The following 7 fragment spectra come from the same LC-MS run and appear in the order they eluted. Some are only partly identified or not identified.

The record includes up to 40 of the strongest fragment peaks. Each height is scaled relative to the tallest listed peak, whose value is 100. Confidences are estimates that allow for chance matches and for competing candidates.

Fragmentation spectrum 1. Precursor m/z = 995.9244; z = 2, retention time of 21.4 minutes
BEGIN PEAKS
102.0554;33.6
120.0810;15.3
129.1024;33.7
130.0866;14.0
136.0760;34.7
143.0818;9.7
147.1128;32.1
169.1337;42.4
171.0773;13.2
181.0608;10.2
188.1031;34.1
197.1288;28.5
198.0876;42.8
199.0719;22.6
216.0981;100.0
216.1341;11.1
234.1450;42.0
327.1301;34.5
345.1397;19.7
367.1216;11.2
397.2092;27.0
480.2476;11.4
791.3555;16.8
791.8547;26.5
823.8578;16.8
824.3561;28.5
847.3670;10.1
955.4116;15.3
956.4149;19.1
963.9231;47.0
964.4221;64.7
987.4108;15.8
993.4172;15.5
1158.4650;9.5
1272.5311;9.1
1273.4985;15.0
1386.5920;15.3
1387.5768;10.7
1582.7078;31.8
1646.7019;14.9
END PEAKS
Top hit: NTEPVLDSDGSYFM(ox)YSK, carrying a sodium ion in place of a proton (+21.982 Da) at an undetermined site (about even, 40%)
Fragment ions: 216.0981 b2, 964.4221 precursor-CH4SO 2+ iso1, 963.9231 precursor-CH4SO 2+, 198.0876 b2-H2O, 169.1337 PV-CO internal, 234.1450 y2, 136.0760 immonium Y, 327.1301 b3-H2O, 188.1031 a2, 129.1024 y1-H2O, 102.0554 immonium E, 147.1128 y1, 1582.7078 y14-CH4SO, 197.1288 PV internal, 824.3561 y14 2+ iso1, 397.2092 y3, 791.8547 y14-CH4SO 2+, 199.0719 b2-NH3, 345.1397 b3, 791.3555 b7, 823.8578 y14 2+, 987.4108 precursor-NH3 2+, 993.4172 b9, 120.0810 immonium F, 1386.5920 y12-CH4SO, 1273.4985 y11-CH4SO, 1646.7019 y14, 130.0866 y1-NH3, 480.2476 y4-CH4SO, 216.1341 y2-H2O

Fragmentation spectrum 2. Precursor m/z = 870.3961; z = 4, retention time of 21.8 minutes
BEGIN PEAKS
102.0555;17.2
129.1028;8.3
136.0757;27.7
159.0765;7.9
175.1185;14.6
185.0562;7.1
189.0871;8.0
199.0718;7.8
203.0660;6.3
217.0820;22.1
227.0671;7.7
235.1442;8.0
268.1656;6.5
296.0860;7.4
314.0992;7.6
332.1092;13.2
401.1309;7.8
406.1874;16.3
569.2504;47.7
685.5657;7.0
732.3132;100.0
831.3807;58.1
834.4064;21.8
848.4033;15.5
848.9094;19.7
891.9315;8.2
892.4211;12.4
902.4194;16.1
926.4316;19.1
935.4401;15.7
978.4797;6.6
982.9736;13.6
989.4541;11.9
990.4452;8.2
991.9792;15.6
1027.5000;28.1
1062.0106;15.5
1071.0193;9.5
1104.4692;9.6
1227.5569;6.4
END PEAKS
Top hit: ATMTVDKSSSTAYMELARLTSEDSAVYYC(cam)AR as its M+1 isotope (highly likely, 90%)
Fragment ions: 732.3132 y5, 831.3807 y6, 569.2504 y4, 136.0757 immonium Y, 217.0820 SE internal, 834.4064 b8, 102.0555 immonium E, 406.1874 y3, 902.4194 y7, 175.1185 y1, 332.1092 SED internal, 989.4541 y8, 1104.4692 y9, 1071.0193 b20-NH3 2+, 990.4452 b10-H2O, 189.0871 ST internal, 159.0765 SA internal, 199.0718 SE-H2O internal, 314.0992 SED-H2O internal, 185.0562 DS-H2O internal, 203.0660 DS internal

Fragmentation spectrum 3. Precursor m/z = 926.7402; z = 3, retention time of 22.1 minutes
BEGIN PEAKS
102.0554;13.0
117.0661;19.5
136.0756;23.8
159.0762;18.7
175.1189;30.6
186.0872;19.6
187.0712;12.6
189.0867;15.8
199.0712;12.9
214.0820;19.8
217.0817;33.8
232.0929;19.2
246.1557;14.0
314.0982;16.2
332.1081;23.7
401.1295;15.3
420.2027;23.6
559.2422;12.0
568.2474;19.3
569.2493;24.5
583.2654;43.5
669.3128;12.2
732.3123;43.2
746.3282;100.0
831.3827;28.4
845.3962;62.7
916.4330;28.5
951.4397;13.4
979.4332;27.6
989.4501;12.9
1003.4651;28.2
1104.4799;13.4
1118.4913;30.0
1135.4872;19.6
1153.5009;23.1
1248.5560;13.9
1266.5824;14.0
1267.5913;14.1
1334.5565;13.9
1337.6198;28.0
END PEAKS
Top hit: TSSSTAYMQLSSLTSEDSAVYYC(cam)AR (more likely than not, 80%) / SSTTAYMELARMTSEDSAIYYC(cam)AR as its M+1 isotope (less likely, 5%)
Fragment ions (best match): 732.3123 y5, 175.1189 y1, 831.3827 y6, 569.2493 y4, 136.0756 immonium Y, 332.1081 SED internal, 314.0982 SED-H2O internal, 189.0867 b2, 246.1557 y2, 1104.4799 y9, 102.0554 immonium E, 989.4501 y8

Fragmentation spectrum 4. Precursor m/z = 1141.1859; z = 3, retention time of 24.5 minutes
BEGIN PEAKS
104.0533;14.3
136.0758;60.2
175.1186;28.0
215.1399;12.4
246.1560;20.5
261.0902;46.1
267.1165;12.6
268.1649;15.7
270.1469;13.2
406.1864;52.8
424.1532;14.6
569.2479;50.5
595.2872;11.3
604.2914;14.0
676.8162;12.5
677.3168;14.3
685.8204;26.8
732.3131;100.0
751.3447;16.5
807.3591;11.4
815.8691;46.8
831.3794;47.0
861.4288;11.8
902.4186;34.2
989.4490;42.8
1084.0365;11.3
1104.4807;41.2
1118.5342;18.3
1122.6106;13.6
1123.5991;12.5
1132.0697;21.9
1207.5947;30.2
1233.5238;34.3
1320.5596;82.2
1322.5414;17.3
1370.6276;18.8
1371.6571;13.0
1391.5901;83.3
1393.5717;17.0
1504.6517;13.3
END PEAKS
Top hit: ATLTVDKSSSTAYM(ox)QLSSLTSEDSAVYYC(cam)AR (about even, 55%) / ATLTVDKSSSATYM(ox)Q(deam)LSTPTSEDSAVYYC(cam)AR as its M+1 isotope (less likely, 30%)
Fragment ions (best match): 732.3131 y5, 1320.5596 y11, 136.0758 immonium Y, 406.1864 y3, 569.2479 y4, 831.3794 y6, 989.4490 y8, 1104.4807 y9, 1233.5238 y10, 902.4186 y7, 175.1186 y1, 246.1560 y2, 268.1649 b3-H2O, 104.0533 immonium M, 215.1399 TL internal

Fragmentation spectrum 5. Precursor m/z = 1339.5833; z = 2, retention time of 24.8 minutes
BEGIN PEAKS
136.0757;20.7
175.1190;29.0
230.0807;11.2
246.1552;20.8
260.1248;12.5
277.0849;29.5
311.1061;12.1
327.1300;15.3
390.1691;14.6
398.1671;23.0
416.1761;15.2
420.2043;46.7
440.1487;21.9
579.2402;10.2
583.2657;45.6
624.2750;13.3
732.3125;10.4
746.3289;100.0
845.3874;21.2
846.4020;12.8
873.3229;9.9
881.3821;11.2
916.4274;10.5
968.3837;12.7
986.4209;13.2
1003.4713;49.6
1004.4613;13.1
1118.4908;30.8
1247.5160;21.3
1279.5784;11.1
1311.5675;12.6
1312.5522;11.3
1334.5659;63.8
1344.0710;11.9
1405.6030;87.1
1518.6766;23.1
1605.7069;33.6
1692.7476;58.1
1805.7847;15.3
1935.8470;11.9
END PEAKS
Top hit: SSSTAYMDLSSLTSEDSAVYYC(pam)AR (about even, 40%)
Fragment ions: 746.3289 y5, 1334.5659 y11, 1003.4713 y8, 420.2043 y3, 583.2657 y4, 1118.4908 y9, 175.1190 y1, 1247.5160 y10, 845.3874 y6, 246.1552 y2, 136.0757 immonium Y, 416.1761 b5-H2O, 260.1248 STA internal, 916.4274 y7, 579.2402 b6-H2O

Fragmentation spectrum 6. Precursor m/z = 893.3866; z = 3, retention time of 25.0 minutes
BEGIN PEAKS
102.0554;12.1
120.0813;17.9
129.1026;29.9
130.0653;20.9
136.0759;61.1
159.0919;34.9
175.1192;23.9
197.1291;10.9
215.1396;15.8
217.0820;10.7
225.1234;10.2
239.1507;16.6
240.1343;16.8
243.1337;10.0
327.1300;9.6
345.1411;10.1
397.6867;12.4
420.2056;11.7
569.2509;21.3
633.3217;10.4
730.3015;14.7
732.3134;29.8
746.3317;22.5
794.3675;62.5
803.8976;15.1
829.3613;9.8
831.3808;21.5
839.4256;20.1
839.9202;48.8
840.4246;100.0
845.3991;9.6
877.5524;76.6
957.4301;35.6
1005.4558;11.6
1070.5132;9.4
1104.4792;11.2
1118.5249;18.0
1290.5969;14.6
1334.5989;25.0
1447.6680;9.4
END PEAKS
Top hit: SSSTAYMELSSLTSEDSAVYYC(cam)AR (about even, 40%) / SSSTAYM(ox)QLSSPTSEDSAVYYC(cam)AR as its M+1 isotope (less likely, 20%)
Fragment ions (best match): 136.0759 immonium Y, 732.3134 y5, 175.1192 y1, 831.3808 y6, 569.2509 y4, 102.0554 immonium E, 1104.4792 y9, 345.1411 b4-H2O

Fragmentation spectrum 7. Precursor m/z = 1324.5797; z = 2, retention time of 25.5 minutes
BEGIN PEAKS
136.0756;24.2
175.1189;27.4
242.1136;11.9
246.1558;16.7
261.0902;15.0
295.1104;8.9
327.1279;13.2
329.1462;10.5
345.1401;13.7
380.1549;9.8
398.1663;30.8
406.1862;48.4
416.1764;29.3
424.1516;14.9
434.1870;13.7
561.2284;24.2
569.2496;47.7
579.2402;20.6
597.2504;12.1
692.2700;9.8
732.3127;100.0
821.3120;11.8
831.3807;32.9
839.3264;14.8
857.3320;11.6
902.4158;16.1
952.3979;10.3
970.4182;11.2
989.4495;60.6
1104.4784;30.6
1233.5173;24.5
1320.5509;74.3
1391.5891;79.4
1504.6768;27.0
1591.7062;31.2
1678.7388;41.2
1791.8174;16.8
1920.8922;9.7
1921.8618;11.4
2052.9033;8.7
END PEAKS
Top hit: SSSTAYMQ(deam)LSSLASEDSAVYYC(cam)AR (almost certain, 99%)
Fragment ions: 732.3127 y5, 1391.5891 y12, 1320.5509 y11, 989.4495 y8, 406.1862 y3, 569.2496 y4, 1678.7388 y15, 831.3807 y6, 1591.7062 y14, 1104.4784 y9, 416.1764 b5-H2O, 175.1189 y1, 1504.6768 y13, 1233.5173 y10, 136.0756 immonium Y, 579.2402 b6-H2O, 1791.8174 y16, 246.1558 y2, 902.4158 y7, 261.0902 MQ(deam) internal, 424.1516 YMQ(deam) internal, 839.3264 b8-H2O, 434.1870 b5, 345.1401 b4-H2O, 597.2504 b6, 857.3320 b8, 970.4182 b9, 952.3979 b9-H2O, 295.1104 YM internal

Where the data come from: Proteins were subjected to digestion with trypsin. The instrument was Q Exactive HF, and the fragmentation method was HCD.